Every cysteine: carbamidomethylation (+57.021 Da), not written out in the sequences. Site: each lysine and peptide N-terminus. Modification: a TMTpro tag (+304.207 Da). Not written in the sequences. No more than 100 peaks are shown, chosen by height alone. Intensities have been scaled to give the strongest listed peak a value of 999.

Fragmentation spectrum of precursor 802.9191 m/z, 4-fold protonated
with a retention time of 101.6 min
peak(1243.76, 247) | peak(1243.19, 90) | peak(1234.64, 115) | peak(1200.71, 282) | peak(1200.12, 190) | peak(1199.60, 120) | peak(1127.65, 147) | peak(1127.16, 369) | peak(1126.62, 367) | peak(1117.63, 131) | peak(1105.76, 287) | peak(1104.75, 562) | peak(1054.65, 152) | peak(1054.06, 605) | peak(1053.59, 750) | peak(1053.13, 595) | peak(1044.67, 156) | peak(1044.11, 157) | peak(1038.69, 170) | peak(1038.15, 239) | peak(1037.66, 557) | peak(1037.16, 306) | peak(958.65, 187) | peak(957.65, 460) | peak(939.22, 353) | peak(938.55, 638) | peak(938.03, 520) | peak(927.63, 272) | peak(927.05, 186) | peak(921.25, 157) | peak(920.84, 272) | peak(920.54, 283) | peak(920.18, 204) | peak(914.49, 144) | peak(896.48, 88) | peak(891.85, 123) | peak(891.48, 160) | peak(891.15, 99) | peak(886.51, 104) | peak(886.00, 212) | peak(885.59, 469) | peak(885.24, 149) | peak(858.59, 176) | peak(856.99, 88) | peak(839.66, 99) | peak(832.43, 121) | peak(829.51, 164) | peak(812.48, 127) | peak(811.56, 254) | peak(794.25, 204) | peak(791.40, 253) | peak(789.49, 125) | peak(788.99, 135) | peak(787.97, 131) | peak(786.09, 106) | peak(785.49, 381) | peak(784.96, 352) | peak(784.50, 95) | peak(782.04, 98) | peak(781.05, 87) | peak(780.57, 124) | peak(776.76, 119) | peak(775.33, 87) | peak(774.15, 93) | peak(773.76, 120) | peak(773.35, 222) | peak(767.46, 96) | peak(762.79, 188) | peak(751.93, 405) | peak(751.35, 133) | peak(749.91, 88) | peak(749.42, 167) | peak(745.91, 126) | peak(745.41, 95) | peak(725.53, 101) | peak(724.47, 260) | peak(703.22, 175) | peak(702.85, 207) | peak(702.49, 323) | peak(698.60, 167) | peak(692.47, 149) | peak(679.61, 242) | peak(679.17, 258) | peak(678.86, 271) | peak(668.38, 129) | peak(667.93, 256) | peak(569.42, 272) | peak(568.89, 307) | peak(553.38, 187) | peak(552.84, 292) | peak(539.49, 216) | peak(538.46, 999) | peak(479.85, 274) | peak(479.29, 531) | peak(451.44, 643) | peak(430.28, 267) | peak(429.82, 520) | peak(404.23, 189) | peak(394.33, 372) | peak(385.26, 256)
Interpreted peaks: none made
Likeliest peptide: no reliable match
Measured neutral mass: 3207.647 Da

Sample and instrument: In terms of species, the sample is from Homo sapiens. Proteolytic enzyme: trypsin. Instrument: Orbitrap Fusion Lumos, CID. Fragment masses are of low resolution, good to about 0.5 m/z.